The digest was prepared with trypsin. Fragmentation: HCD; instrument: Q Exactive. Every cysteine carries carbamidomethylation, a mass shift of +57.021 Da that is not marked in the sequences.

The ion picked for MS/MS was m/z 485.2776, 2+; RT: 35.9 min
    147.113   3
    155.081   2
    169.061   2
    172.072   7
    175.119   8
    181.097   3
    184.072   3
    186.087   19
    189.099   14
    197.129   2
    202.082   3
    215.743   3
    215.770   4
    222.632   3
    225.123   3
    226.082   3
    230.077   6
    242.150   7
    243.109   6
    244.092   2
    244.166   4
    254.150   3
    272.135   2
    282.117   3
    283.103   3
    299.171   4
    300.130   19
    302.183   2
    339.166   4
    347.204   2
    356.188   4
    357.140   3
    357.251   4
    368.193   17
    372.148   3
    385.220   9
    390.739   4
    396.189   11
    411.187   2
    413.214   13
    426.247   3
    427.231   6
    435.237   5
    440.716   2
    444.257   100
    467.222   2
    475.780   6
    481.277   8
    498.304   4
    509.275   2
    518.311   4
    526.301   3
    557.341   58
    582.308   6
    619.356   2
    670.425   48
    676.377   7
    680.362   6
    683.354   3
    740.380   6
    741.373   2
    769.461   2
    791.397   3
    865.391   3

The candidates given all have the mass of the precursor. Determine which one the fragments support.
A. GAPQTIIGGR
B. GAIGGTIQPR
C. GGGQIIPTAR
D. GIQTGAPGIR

Option: C; peptide: GGGQIIPTAR. Matched b and y ions per candidate: 1 for A, 4 for B, 9 for C and 2 for D.

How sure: confident, 99%
Fragment ions:
b3: 172.072
y1: 175.119
GQ internal: 186.087
QI internal: 242.150
GGQ internal: 243.109
a4: 272.135
b4-H2O: 282.117
b4-NH3: 283.103
GQI internal: 299.171
b4: 300.130
y3: 347.204
a5: 385.220
y7-H2O^2+: 390.739
b5-NH3: 396.189
b5: 413.214
y4-H2O: 426.247
y4-NH3: 427.231
y4: 444.257
a6: 498.304
b6-NH3: 509.275
b6: 526.301
y5: 557.341
y6: 670.425
Likely interfering peptide: NDGTFLM[Oxidation]R [z=2] - b2 230.077, y3 435.237, y4 582.308, y5 683.354, y6 740.380